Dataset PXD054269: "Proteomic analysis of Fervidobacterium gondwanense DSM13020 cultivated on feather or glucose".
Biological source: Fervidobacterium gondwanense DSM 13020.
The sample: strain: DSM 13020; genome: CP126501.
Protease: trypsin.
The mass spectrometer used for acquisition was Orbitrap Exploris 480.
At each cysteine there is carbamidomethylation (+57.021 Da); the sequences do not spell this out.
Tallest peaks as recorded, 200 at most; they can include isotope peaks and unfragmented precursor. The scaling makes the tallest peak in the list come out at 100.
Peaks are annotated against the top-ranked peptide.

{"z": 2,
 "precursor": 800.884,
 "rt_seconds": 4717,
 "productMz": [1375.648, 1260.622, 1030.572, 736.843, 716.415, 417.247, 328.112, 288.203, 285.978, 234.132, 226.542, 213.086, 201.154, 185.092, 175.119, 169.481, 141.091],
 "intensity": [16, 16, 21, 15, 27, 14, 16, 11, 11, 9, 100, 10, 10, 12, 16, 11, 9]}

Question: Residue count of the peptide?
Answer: It has 14 residues.

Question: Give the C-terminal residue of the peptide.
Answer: Residue: arginine (R).

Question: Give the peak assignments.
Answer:
m/z 716.415: y_5
m/z 1030.572: y_8
m/z 175.119: y_1
m/z 1260.622: y_10
m/z 328.112: int. PDD
m/z 1375.648: y_11
m/z 736.843: y_12++
m/z 417.247: y_3
m/z 185.092: int. PD-CO
m/z 288.203: y_2
m/z 213.086: int. PD

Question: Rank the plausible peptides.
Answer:
1) GAPDDDSNLWIEIR, 0.99